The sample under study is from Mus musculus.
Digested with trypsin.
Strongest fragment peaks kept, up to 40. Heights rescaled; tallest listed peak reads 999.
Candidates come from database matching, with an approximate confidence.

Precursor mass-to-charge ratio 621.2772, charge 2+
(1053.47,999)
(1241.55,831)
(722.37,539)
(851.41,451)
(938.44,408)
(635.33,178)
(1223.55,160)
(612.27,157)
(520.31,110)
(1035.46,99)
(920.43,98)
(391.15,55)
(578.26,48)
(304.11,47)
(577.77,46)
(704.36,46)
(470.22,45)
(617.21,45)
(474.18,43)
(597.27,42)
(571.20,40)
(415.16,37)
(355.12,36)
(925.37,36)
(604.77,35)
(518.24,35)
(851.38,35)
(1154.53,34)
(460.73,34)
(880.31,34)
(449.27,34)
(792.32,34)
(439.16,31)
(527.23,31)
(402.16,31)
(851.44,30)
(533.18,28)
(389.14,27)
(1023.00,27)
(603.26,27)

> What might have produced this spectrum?
STDSESDASSKK
Probability: 0.99

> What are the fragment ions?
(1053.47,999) y_10
(1241.55,831) precursor
(722.37,539) y_7
(851.41,451) y_8
(938.44,408) y_9
(635.33,178) y_6
(1223.55,160) unassigned
(612.27,157) precursor-H2O 2+
(520.31,110) y_5
(1035.46,99) y_10-H2O
(920.43,98) y_9-H2O
(391.15,55) b_4
(578.26,48) y_11 2+ isotope
(304.11,47) b_3
(577.77,46) y_11 2+
(704.36,46) y_7-H2O
(470.22,45) unassigned
(617.21,45) unassigned
(474.18,43) unassigned
(597.27,42) unassigned
(571.20,40) unassigned
(415.16,37) unassigned
(355.12,36) unassigned
(925.37,36) unassigned
(604.77,35) unassigned
(518.24,35) y_10-H2O 2+
(851.38,35) unassigned
(1154.53,34) y_11
(460.73,34) unassigned
(880.31,34) b_9
(449.27,34) y_4
(792.32,34) unassigned
(439.16,31) unassigned
(527.23,31) y_10 2+
(402.16,31) unassigned
(851.44,30) unassigned
(533.18,28) unassigned
(389.14,27) unassigned
(1023.00,27) unassigned
(603.26,27) unassigned

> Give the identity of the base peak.
Ion: y_10. m/z: 1053.47. Corresponds to the last 10 residues (DSESDASSKK), charge 1+.